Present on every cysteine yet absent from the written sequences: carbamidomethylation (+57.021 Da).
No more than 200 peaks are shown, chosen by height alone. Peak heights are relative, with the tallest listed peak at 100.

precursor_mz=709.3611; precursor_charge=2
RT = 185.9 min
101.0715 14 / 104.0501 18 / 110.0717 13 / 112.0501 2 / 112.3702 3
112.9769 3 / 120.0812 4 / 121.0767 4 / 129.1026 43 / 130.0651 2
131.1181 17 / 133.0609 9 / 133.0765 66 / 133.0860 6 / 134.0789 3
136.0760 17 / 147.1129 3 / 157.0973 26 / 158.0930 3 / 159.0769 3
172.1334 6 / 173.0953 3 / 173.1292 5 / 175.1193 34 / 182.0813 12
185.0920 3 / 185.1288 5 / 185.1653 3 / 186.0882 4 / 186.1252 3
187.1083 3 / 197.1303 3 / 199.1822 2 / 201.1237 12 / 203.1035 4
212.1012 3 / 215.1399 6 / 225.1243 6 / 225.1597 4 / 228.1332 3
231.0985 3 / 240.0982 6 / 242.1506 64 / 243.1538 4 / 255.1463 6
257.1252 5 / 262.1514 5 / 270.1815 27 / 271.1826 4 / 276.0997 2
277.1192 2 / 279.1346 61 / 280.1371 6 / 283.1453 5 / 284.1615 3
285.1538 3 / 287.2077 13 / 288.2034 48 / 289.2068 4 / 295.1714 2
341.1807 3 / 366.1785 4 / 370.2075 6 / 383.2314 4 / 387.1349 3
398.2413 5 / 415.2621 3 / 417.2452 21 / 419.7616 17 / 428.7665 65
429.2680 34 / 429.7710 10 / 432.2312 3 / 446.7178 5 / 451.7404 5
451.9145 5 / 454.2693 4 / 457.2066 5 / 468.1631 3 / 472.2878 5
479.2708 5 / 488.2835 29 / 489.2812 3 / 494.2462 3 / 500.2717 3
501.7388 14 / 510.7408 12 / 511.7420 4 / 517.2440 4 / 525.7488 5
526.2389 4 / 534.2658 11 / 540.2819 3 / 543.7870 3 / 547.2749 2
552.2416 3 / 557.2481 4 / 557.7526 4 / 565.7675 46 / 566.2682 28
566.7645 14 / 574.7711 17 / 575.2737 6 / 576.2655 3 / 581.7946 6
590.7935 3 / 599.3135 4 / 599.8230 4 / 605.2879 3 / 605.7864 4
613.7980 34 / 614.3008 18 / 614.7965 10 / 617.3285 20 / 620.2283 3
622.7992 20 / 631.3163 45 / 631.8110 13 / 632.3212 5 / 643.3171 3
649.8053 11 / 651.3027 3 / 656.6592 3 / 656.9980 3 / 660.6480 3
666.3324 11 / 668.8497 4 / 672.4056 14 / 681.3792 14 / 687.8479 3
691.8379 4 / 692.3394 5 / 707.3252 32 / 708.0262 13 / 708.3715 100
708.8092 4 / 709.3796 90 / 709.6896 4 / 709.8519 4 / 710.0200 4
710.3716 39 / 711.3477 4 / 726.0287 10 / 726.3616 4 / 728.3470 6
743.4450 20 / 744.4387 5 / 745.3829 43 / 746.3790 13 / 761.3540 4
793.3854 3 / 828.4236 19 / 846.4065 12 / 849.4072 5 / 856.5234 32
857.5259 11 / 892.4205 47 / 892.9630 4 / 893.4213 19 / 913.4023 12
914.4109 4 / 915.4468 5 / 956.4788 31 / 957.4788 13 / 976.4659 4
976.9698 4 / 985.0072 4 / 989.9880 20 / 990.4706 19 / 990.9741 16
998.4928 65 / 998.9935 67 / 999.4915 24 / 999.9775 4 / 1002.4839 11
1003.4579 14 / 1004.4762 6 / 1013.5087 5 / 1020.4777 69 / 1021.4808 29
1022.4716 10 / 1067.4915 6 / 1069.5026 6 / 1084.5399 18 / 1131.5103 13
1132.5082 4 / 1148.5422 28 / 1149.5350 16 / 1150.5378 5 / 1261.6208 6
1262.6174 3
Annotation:
Imm-Q: 101.07
Imm-M: 104.05
a2: 129.10
b2: 157.10
y1-NH3: 158.09
y1: 175.12
int. LQ: 242.15
int. LQ isotope: 243.15
int. QQ: 257.13
b3: 270.18
b3 isotope: 271.18
int. QM[+15.9949]: 276.10
y2: 288.20
y2 isotope: 289.21
int. LQQ: 370.21
b4: 398.24
y3: 417.25
y7++: 446.72
y4: 488.28
y8-H2O++: 501.74
y8++: 510.74
int. LQQM[+15.9949]: 517.24
y9-H2O++: 565.77
y9-H2O++ isotope: 566.27
y9-H2O++ 2nd isotope: 566.76
y9++: 574.77
y9++ isotope: 575.27
y5-H2O: 599.31
y5: 617.33
y10-NH3++: 622.80
y10++: 631.32
y6-NH3: 728.35
y6: 745.38
y7-CH4SO: 828.42
y7: 892.42
y7 isotope: 893.42
b8-NH3: 913.40
b8-NH3 isotope: 914.41
y8-CH4SO: 956.48
y8-CH4SO isotope: 957.48
y8-NH3: 1003.46
y8: 1020.48
y8 isotope: 1021.48
y9-CH4SO: 1084.54
y9-NH3: 1131.51
y9-NH3 isotope: 1132.51
y9: 1148.54
y10: 1261.62
y10 isotope: 1262.62
Assignment: GVLQQM[+15.9949]QEAELR, probability 0.99
Molecular formula: C58H100N18O21S
Monoisotopic mass: 1416.7031 Da
Bonds covered: 10 of 11
Protein match: Tyrosine-protein kinase Fes/Fps (FES, P07332)
Residues: 14-25
Protein's organism: Homo sapiens
Observed mass: 1416.708 Da
Residues the ladder does not order: G1-V2

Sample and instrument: Biological source: Homo sapiens. Recorded for this sample: extract: multidrug inhibitor bead kinase enrichment; method: 2 m monolithic silica-C18 column, Q Exactive. Fragmentation | HCD.